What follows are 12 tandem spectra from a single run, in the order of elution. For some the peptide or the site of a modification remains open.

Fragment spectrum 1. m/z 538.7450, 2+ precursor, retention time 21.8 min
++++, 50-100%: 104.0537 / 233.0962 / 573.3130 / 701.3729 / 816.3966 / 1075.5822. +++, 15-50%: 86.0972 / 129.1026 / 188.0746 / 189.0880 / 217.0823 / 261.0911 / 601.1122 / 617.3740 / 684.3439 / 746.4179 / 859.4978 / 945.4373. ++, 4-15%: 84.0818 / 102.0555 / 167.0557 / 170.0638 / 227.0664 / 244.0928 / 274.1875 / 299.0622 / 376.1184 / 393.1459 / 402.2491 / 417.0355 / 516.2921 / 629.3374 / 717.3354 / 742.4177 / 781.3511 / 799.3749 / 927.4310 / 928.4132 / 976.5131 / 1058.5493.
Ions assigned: immonium E 102.0555 | immonium M 104.0537 | a2 233.0962 | int. DQ 244.0928 | b2 261.0911 | y2 274.1875 | b3 376.1184 | y3 402.2491 | y4 516.2921 | y5 573.3130 | y6-17 684.3439 | y6 701.3729 | y7-17 799.3749 | y7 816.3966 | y8-18 927.4310 | y8-17 928.4132 | y8 945.4373
Best candidate: MEDQGNQRV (99%)
Formula: C41H69N15O17S
Taxon: Homo sapiens
Order taken from the database: R8-V9

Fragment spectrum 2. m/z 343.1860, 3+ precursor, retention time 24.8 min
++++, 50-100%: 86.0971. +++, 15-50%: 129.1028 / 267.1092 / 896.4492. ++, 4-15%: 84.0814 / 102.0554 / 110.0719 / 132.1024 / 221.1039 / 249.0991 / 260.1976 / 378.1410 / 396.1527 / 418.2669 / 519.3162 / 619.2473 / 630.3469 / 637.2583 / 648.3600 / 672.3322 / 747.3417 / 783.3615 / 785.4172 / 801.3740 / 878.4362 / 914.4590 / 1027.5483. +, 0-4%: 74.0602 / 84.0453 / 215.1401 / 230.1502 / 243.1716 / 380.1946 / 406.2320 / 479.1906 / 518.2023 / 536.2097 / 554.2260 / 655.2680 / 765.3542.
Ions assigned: immonium T 74.0602 | immonium E-18 84.0453 | immonium K-17 84.0814 | immonium L/I 86.0971 | immonium E 102.0554 | immonium H 110.0719 | y1 132.1024 | a2 215.1401 | int. TK 230.1502 | y2-17 243.1716 | int. EH-18 249.0991 | y2 260.1976 | int. EH 267.1092 | int. EHE-18 378.1410 | b3 380.1946 | int. EHE 396.1527 | y4 418.2669 | y5 519.3162 | y6-18 630.3469 | y6 648.3600 | y7 785.4172 | b8-18 878.4362 | b8 896.4492 | y8 914.4590 | precursor 1027.5483
Best candidate: IEHETGTKI (99%)
Formula: C44H74N12O16
Taxon: Homo sapiens
Order taken from the database: G6-T7

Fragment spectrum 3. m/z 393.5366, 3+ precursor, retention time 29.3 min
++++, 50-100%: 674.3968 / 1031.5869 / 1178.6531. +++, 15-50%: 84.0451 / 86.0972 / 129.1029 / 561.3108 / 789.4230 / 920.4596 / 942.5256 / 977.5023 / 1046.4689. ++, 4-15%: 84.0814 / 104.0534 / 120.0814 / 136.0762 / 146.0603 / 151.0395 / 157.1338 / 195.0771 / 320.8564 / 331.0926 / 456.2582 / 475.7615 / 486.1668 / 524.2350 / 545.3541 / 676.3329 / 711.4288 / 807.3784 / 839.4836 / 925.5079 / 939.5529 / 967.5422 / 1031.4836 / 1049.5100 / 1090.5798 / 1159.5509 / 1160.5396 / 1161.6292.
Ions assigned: nothing assigned
Best candidate: unassigned
Some peaks fit a peptide that may have been co-isolated: QEMDERRTI [z=3] - y4 545.3541 | y5 674.3968 | y6 789.4230 | y7 920.4596 | b8 1046.4689 | y8 1049.5100

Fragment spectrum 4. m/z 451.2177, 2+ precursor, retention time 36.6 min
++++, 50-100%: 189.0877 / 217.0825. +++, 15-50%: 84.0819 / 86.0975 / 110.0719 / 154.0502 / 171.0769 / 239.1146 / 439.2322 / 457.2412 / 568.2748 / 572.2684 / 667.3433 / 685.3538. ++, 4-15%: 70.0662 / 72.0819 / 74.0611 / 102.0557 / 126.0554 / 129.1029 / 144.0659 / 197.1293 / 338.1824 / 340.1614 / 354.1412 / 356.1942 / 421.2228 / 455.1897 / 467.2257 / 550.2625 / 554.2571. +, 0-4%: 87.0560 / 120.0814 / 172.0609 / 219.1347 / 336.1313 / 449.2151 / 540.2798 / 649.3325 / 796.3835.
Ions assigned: immonium V 72.0819 | immonium T 74.0611 | immonium L/I 86.0975 | immonium E 102.0557 | immonium H 110.0719 | a2 189.0877 | b2 217.0825 | y2 219.1347 | int. TH 239.1146 | int. DTH-18 336.1313 | y3-18 338.1824 | int. THT 340.1614 | int. DTH 354.1412 | y3 356.1942 | y4-18 439.2322 | int. DTHT 455.1897 | y4 457.2412 | int. LDTH 467.2257 | y5-18 554.2571 | y5 572.2684 | y6-18 667.3433 | y6 685.3538 | y7-18 796.3835
Best candidate: SELDTHTV (95%)
Formula: C37H60N10O16
Taxon: Homo sapiens
Order taken from the database: S1-E2, T7-V8

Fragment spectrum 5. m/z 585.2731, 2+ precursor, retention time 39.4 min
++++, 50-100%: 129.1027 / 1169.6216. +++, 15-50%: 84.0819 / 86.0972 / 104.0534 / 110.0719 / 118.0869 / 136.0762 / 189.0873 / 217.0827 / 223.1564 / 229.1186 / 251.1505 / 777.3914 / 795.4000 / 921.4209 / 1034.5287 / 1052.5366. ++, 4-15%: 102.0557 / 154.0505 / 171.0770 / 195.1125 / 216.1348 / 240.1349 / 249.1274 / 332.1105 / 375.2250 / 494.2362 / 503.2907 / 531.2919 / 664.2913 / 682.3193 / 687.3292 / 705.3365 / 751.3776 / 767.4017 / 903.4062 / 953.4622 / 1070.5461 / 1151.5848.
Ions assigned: immonium K-17 84.0819 | immonium E 102.0557 | immonium M 104.0534 | y1 118.0869 | a2 189.0873 | b2 217.0827 | y2 249.1274 | b3 332.1105 | b9-18 903.4062 | b9 921.4209 | y9 953.4622
Best candidate: SEDSSTSKVMV (90%)
Formula: C46H80N12O21S
Taxon: Homo sapiens
Order taken from the database: S1-E2, S4-V9
Further peaks fit a co-eluting peptide: HLQDSTLKEV [z=2] - b2 251.1505 | y3 375.2250 | b4 494.2362 | b6 682.3193 | b7 795.4000 | b9 1052.5366

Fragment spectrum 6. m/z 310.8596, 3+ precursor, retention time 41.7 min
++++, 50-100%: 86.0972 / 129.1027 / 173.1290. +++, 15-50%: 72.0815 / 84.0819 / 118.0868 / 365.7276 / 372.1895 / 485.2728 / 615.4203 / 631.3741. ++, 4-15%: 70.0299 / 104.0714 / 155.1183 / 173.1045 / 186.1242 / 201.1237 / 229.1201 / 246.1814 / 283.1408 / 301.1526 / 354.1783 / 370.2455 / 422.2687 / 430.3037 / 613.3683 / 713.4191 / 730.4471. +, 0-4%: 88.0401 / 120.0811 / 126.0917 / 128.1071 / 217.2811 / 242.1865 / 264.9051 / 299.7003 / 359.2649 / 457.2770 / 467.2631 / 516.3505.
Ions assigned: immonium V 72.0815 | immonium K-17 84.0819 | immonium L/I 86.0972 | immonium D 88.0401 | y1 118.0868 | a2 173.1290 | int. GK 186.1242 | b2 201.1237 | int. LD 229.1201 | int. IK 242.1865 | y2 246.1814 | y6-17^2+ 299.7003 | int. DGK 301.1526 | y3 359.2649 | y7^2+ 365.7276 | int. GKAI 370.2455 | int. DGKA 372.1895 | y8^2+ 422.2687 | y4 430.3037 | y6 615.4203 | y7-17 713.4191 | y7 730.4471
Best candidate: SLDGKAIKV (99%)
Formula: C41H75N11O13
Order taken from the database: G4-K5

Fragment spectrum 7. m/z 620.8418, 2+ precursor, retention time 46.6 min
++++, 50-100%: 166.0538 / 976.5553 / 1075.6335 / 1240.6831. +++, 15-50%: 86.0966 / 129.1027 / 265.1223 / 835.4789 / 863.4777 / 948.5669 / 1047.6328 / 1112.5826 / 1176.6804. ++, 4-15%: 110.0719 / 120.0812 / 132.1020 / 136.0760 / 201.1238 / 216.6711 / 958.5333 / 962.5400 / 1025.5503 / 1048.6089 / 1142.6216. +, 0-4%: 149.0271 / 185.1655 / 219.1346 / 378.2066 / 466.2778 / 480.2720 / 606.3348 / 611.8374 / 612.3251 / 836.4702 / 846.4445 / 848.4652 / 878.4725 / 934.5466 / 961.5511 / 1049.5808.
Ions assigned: immonium L/I 86.0966 | immonium F 120.0812 | y1 166.0538 | y2-64 201.1238 | y2 265.1223 | y3 378.2066 | b9-17^2+ 480.2720 | b5 606.3348 | precursor-18^2+ 611.8374 | precursor-17^2+ 612.3251 | a8 835.4789 | b8-17 846.4445 | b8 863.4777 | y8 878.4725 | a9 948.5669 | y9-64 961.5511 | b9 976.5553 | y9 1025.5503 | a10 1047.6328 | b10 1075.6335 | y10 1112.5826 | precursor 1240.6831
Best candidate: KSFSRGSILVM[Oxidation] (99%)
Formula: C54H93N15O16S
Taxon: Homo sapiens
Order taken from the database: S4-R5, G6-I8

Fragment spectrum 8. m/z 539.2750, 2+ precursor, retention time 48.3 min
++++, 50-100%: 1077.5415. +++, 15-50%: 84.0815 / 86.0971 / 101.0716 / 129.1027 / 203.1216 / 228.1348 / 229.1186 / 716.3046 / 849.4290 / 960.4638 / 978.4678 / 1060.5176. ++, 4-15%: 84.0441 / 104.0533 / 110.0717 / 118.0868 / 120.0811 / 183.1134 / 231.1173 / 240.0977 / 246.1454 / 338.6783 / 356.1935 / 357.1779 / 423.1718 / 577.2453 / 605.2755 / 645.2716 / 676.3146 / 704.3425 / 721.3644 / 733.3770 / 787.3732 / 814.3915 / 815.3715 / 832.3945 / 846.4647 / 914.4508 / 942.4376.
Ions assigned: nothing assigned
Best candidate: no confident match

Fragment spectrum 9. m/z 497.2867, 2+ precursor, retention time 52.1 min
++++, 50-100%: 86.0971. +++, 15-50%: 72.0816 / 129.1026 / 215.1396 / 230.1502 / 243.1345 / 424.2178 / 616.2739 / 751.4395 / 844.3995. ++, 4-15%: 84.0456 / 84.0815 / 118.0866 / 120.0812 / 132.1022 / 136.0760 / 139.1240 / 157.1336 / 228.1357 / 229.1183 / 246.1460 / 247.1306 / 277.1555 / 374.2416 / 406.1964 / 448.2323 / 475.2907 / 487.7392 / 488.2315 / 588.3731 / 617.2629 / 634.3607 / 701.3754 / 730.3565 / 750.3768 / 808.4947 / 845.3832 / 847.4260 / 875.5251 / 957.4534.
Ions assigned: immonium V 72.0816 | immonium E-18 84.0456 | immonium K-17 84.0815 | immonium L/I 86.0971 | y1 118.0866 | immonium Y 136.0760 | a2 215.1396 | y2-18 228.1357 | y2-17 229.1183 | int. TK 230.1502 | b2 243.1345 | y2 246.1460 | int. YL 277.1555 | y3 374.2416 | b3 406.1964 | y4 475.2907 | y5 588.3731 | y6 751.4395
Best candidate: IEYLTKQV (99%)
Formula: C46H76N10O14
Taxon: Homo sapiens
Order taken from the database: I1-E2

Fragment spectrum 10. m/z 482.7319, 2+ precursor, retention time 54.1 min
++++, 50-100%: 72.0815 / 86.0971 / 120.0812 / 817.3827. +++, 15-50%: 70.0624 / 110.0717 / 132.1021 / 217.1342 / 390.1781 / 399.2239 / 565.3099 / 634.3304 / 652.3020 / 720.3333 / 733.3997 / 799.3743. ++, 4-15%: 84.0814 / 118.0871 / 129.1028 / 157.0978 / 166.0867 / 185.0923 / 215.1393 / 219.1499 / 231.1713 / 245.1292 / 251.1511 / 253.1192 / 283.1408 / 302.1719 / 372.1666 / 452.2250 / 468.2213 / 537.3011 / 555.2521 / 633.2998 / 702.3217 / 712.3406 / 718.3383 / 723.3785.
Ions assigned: immonium V 72.0815 | immonium H 110.0717 | immonium F 120.0812 | int. PS-28 157.0978 | y1 166.0867 | int. PS 185.0923 | a2 217.1342 | b2 245.1292 | y2 253.1192 | y3-18 372.1666 | y3 390.1781 | y6 633.2998 | y7-18 702.3217 | b7 712.3406 | y7 720.3333 | b8 799.3743 | y8 817.3827
Best candidate: FPSGSVHSF (99%)
Formula: C45H61N11O13
Taxon: Homo sapiens
Order taken from the database: G4-V6

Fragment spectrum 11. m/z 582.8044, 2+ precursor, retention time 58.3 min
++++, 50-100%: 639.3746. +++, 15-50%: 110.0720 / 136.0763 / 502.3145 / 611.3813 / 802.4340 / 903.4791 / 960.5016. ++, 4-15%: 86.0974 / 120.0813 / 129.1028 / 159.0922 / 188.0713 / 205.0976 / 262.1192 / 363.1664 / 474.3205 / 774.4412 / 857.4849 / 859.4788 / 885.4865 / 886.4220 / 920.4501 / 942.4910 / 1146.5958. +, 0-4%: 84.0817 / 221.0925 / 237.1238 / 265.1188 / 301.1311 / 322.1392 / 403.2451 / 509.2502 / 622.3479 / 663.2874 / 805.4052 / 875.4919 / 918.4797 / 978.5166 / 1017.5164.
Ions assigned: immonium H 110.0720 | immonium F 120.0813 | immonium Y 136.0763 | immonium W 159.0922 | y1 205.0976 | int. YT-28 237.1238 | y2 262.1192 | int. YT 265.1188 | int. HY 301.1311 | int. YTG 322.1392 | y3 363.1664 | b3 403.2451 | a4 474.3205 | b4 502.3145 | a5 611.3813 | b5-17 622.3479 | b5 639.3746 | y5 663.2874 | a6 774.4412 | b6 802.4340 | a7 875.4919 | b7 903.4791 | b8-18 942.4910 | b8 960.5016
Best candidate: RVFVHYTGW (99%)
Formula: C57H77N15O12
Taxon: Homo sapiens
Order taken from the database: R1-F3

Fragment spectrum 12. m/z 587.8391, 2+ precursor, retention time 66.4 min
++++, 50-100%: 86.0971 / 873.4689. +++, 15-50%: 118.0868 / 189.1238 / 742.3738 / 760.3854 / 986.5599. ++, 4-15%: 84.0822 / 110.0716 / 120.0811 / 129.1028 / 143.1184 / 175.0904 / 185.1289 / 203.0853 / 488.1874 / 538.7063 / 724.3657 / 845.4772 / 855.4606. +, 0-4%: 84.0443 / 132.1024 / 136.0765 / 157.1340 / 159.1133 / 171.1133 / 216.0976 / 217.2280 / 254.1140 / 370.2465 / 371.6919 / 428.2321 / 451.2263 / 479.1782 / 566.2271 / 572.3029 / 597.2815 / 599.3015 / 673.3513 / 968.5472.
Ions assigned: immonium Q-17 84.0443 | immonium K-17 84.0822 | immonium L/I 86.0971 | y1 118.0868 | int. IA-28 157.1340 | y2-18 171.1133 | int. IA 185.1289 | y2 189.1238 | b3 370.2465 | b7-18^2+ 371.6919 | b8-18^2+ 428.2321 | b5 572.3029 | b6 673.3513 | b7-18 742.3738 | b7 760.3854 | a8 845.4772 | b8-18 855.4606 | b8 873.4689 | b9-18 968.5472 | b9 986.5599
Best candidate: KQLSDTSIIAV (99%)
Formula: C51H91N13O18
Taxon: Homo sapiens
Order taken from the database: K1-L3, S4-D5

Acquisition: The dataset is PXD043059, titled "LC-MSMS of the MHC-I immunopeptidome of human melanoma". The material is from Homo sapiens. Tissue or cell lysis in CHAPS buffer, MHC I immunoprecipitation with W6/32 antibody beads, acid elution, C18 stage-tip peptide isolation; nanoLC-MS/MS on Orbitrap (Q Exactive HF / HF-X), positive mode, data-dependent acquisition. Sample conditions: extract: MHC class I immunoprecipitated peptides. Measurement was carried out with no protease digestion.